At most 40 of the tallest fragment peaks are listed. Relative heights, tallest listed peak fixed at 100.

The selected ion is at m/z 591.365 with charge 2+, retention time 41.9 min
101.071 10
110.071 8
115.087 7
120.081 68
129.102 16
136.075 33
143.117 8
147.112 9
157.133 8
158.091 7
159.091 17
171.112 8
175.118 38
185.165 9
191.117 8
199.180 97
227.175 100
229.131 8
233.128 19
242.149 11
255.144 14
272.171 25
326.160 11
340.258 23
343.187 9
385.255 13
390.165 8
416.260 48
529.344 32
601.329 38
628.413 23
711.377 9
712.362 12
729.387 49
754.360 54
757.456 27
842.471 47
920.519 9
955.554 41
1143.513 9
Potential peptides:
1. LLLLQSELPR (99%)
Modified residues: none | Elemental formula: C54H96N14O15 | Matched intensity: 54% | Bond coverage: 7 of 9 | Protein match: Uncharacterized protein (PCOR1329_LOCUS13566, A0ABN9QRS8) | Position in protein: 70-79 | Neutral mass: 1180.715 Da
Ions assigned:
101.071 10 Imm-Q
110.071 8 ?
115.087 7 ?
120.081 68 ?
129.102 16 ?
136.075 33 ?
143.117 8 ?
147.112 9 ?
157.133 8 ?
158.091 7 y1-NH3
159.091 17 ?
171.112 8 ?
175.118 38 y1
185.165 9 ?
191.117 8 ?
199.180 97 a2
227.175 100 b2
229.131 8 ?
233.128 19 ?
242.149 11 int. LQ
255.144 14 y2-NH3
272.171 25 y2
326.160 11 ?
340.258 23 b3
343.187 9 ?
385.255 13 y3
390.165 8 ?
416.260 48 ?
529.344 32 ?
601.329 38 y5
628.413 23 ?
711.377 9 y6-H2O
712.362 12 y6-NH3
729.387 49 y6
754.360 54 ?
757.456 27 ?
842.471 47 y7
920.519 9 ?
955.554 41 y8
1143.513 9 ?

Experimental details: Organism of origin: Prorocentrum donghaiense. Protease: trypsin. For these measurements the instrument was Q Exactive HF and fragmentation was done by HCD.